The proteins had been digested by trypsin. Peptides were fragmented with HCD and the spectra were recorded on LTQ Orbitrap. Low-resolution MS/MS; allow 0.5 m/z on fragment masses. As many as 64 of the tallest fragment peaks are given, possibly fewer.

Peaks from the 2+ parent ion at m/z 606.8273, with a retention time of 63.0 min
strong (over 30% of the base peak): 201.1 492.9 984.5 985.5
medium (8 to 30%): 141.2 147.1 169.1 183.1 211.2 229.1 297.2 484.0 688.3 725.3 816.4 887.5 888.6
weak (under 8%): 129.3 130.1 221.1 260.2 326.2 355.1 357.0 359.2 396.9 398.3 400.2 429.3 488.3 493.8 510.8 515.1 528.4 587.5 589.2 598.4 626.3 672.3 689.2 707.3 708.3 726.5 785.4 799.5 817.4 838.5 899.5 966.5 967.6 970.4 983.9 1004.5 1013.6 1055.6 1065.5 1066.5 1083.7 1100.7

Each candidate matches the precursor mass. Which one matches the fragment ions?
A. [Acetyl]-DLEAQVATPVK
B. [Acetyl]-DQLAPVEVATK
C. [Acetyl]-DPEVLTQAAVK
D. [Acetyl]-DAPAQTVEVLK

Answer: D
b and y ion matches: 7 for A, 4 for B, 5 for C and 18 for D.

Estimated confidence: 85%
Ions assigned: 492.9 is y9^2 | 984.5 is y9 | 201.1 is a2 | 985.5 is y9 iso1 | 887.5 is y8 | 816.4 is y7 | 688.3 is y6 | 229.1 is b2 | 211.2 is b2-18 | 484.0 is y9-18^2 | 147.1 is y1 | 725.3 is b7 | 888.6 is y8 iso1 | 817.4 is y7 iso1 | 799.5 is y7-17 | 528.4 is y10^2 | 626.3 is b6 | 689.2 is y6 iso1 | 260.2 is y2 | 587.5 is y5 | 359.2 is y3 | 488.3 is y4 | 326.2 is b3 | 967.6 is y9-17 | 707.3 is b7-18 | 966.5 is y9-18 | 1055.6 is y10 | 1066.5 is b10